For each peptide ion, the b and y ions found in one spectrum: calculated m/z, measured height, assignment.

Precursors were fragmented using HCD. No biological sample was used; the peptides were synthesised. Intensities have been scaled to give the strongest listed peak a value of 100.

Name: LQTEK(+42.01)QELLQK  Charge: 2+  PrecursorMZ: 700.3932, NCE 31
147.113	21	y1
242.150	85	b2
275.171	25	y2
343.198	13	b3
388.255	30	y3
464.777	7	y7++
472.240	3	b4
501.340	25	y4
579.822	6	y9++
630.382	24	y5
642.346	4	b5
643.851	3	y10++
758.441	28	y6
770.404	2	b6
899.447	5	b7
928.546	35	y7
1012.531	6	b8
1057.589	26	y8
1125.615	1	b9
1158.636	100	y9
1286.695	1	y10

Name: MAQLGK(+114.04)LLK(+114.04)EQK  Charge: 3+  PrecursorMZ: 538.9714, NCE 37
147.113	44	y1
203.085	32	b2
275.171	29	y2
331.143	36	b3
404.214	29	y3
444.228	3	b4
485.281	10	b8++
501.249	4	b5
557.833	15	y7++
586.343	17	y8++
642.885	14	y9++
646.352	100	y4
743.387	9	b6
759.436	70	y5
856.471	3	b7
872.520	67	y6
1114.658	12	y7
1171.679	31	y8
1284.763	9	y9

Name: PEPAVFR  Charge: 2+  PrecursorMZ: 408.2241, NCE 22
227.103	40	b2
295.176	30	y5++
322.187	2	y2
421.256	2	y3
492.293	3	y4
589.346	100	y5
718.388	6	y6

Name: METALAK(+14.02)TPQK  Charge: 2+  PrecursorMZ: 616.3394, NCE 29
147.113	21	y1
261.090	70	b2
275.171	3	y2
362.138	36	b3
372.224	37	y3
400.255	10	y7++
433.175	21	b4
435.774	14	y8++
473.272	15	y4
486.298	100	y9++
546.259	8	b5
550.819	30	y10++
615.382	29	y5
617.296	4	b6
686.420	86	y6
759.407	3	b7
799.504	67	y7
860.455	31	b8
870.541	49	y8
957.507	3	b9
971.588	94	y9
1085.566	30	b10
1100.631	15	y10

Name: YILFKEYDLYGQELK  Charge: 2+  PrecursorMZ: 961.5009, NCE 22
147.113	21	y1
260.197	32	y2
277.155	55	b2
389.239	19	y3
390.239	61	b3
517.298	8	y4
537.307	23	b4
574.320	43	y5
665.402	20	b5
693.351	17	y11++
737.383	28	y6
766.885	52	y12++
767.385	53	b12++
794.445	39	b6
823.427	100	y13++
831.906	11	b13++
850.467	68	y7
879.969	7	y14++
888.448	4	b14++
957.508	20	b7
965.494	29	y8
1072.535	46	b8
1128.557	42	y9
1185.619	14	b9
1257.600	79	y10
1348.682	18	b10
1385.695	41	y11
1405.704	5	b11
1532.763	22	y12
1533.762	27	b12
1645.847	11	y13
1662.805	13	b13
1775.889	8	b14

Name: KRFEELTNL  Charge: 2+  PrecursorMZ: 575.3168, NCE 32
132.102	25	y1
246.145	71	y2
281.161	2	b4++
285.203	10	b2
345.682	12	b5++
347.193	16	y3
402.224	43	b6++
432.272	5	b3
452.748	33	b7++
460.277	1	y4
509.769	46	b8++
561.314	32	b4
690.357	100	b5
803.441	94	b6
904.489	69	b7
1018.532	37	b8
1021.531	3	y8

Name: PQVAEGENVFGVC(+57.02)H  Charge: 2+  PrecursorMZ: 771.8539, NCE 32
156.077	64	y1
226.119	100	b2
316.107	47	y2
325.187	40	b3
396.224	10	b4
415.176	5	y3
472.197	27	y4
525.267	7	b5
619.266	29	y5
711.331	4	b7
718.334	8	y6
825.374	5	b8
832.377	11	y7
924.442	5	b9
1018.441	17	y9
1147.484	13	y10
1218.521	24	y11
1317.589	22	y12

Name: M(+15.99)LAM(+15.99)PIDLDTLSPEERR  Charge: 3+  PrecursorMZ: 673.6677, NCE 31
166.114	2	y2++
175.119	8	y1
230.635	1	y3++
261.127	25	b2
331.220	3	y2
332.164	18	b3
343.683	1	y5++
387.199	3	y6++
460.263	3	y3
479.199	5	b4
494.265	21	y8++
551.778	2	y9++
589.305	1	y4
608.320	21	y10++
665.833	8	y11++
686.358	3	y5
722.376	7	y12++
770.902	100	y13++
773.390	3	y6
844.420	24	y14++
879.938	33	y15++
886.474	1	y7
936.480	6	y16++
987.522	4	y8
1102.549	2	y9

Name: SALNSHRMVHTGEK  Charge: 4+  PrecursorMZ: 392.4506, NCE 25
147.113	12	y1
159.076	24	b2
217.616	1	y4++
272.160	2	b3
286.145	3	y5++
333.177	4	y3
365.522	1	y9+++
394.533	6	y10+++
432.547	30	y11+++
434.225	11	y4
470.242	100	y12+++
473.235	1	b5
479.250	4	y8++
493.921	29	y13+++
547.780	8	y9++
567.285	3	b10++
571.283	5	y5
591.296	35	y10++
648.317	61	y11++
704.859	2	y12++
801.392	2	y7

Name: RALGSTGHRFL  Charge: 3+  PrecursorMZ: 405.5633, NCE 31
132.102	13	y1
228.146	20	b2
279.170	6	y2
286.669	55	y4++
315.180	45	y5++
341.230	23	b3
365.703	26	y6++
398.251	91	b4
409.219	10	y7++
435.271	39	y3
468.760	16	b9++
485.283	70	b5
542.294	12	b10++
572.330	60	y4
586.331	10	b6
629.352	100	y5
643.352	23	b7
730.399	18	y6
874.453	6	y8

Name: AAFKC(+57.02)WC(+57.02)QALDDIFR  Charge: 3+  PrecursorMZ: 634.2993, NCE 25
143.081	21	b2
175.119	5	y1
290.150	7	b3
322.187	6	y2
382.681	6	b6++
389.708	10	y6++
435.271	10	y3
462.696	10	b7++
489.256	3	y8++
526.726	36	b8++
550.298	25	y4
562.244	55	b9++
569.271	11	y9++
578.276	2	b5
618.786	2	b10++
665.325	95	y5
742.326	5	y11++
764.355	19	b6
778.409	100	y6
806.374	22	y12++
849.446	71	y7
879.908	75	y13++
915.427	12	y14++
924.385	17	b7
977.505	33	y8
1052.444	8	b8
1123.481	14	b9
1137.536	2	y9